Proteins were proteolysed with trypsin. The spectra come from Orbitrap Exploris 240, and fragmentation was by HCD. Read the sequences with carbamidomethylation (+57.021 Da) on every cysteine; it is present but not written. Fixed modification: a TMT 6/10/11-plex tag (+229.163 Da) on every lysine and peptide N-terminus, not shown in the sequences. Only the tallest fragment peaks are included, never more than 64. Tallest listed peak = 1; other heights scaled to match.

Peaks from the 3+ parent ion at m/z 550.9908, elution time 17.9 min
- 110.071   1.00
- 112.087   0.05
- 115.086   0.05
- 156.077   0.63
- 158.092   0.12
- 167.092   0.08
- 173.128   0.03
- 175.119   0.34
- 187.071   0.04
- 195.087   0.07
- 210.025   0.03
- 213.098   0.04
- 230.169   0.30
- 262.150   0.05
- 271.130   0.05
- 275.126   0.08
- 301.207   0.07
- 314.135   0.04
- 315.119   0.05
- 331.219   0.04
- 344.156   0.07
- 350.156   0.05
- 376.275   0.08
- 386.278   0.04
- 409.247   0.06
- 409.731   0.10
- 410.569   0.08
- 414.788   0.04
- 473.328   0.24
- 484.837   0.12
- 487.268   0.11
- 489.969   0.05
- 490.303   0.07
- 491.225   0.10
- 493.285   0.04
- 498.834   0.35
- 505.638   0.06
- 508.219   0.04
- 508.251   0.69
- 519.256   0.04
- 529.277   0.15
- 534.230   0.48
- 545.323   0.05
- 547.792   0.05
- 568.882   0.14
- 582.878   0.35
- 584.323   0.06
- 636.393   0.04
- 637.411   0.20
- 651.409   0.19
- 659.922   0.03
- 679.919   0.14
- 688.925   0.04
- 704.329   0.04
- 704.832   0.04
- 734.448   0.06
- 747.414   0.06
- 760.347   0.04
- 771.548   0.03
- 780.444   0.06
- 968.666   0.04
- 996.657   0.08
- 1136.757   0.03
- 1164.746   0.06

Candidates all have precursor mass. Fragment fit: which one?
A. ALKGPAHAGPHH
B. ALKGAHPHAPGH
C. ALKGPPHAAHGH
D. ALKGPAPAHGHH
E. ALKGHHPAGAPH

Option D.

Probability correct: 99%
Fragment ions: 110.071 Imm-H, 156.077 y1+, 582.878 b8++, 498.834 b6++, 230.169 cleaved tag, 651.409 b9++, 679.919 b10++, 996.657 b6+, 275.126 y2-H2O+, 301.207 b1+, 1164.746 b8+, 350.156 y3+, 968.666 a6+, 414.788 b4++, 386.278 b3++, 771.548 b3+, 1136.757 a8+